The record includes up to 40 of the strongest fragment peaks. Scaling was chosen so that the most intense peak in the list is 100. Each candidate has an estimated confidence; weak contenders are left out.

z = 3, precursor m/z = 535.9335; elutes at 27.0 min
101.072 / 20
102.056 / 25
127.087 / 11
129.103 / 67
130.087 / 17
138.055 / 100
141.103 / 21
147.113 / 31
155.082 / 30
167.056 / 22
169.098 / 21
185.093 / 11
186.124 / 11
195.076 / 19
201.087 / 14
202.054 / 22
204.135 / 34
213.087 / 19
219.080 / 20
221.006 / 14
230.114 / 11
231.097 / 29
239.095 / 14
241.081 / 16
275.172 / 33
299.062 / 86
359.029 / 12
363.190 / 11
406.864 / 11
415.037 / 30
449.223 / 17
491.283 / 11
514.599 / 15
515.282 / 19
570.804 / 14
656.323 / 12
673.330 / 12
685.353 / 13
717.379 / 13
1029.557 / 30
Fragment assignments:
  101.072 Q immonium
  102.056 E immonium
  129.103 y1-H2O
  130.087 y1-NH3
  147.113 y1
  155.082 b2-CH4SO
  186.124 y2-H2O
  204.135 y2
  219.080 b2
  275.172 y3
  514.599 p-CH4SO+++
  515.282 y10++
  570.804 y11-NH3++
  656.323 internal-PSKEDV
  685.353 y13-H2O++
  717.379 y7
  1029.557 y10
Possible sequences:
#1 AM(ox)ETQPSKEDVVAGK - very likely, 90%
Monoisotopic mass: 1604.7716 Da; Explained intensity: 43%; Bonds covered: 6 of 14; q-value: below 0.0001; Protein: Zinc finger protein 593 homolog (CG3224, Q9W3Y0)

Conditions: Taxon: Drosophila melanogaster. Enzyme: trypsin. Instrument: Q Exactive, HCD.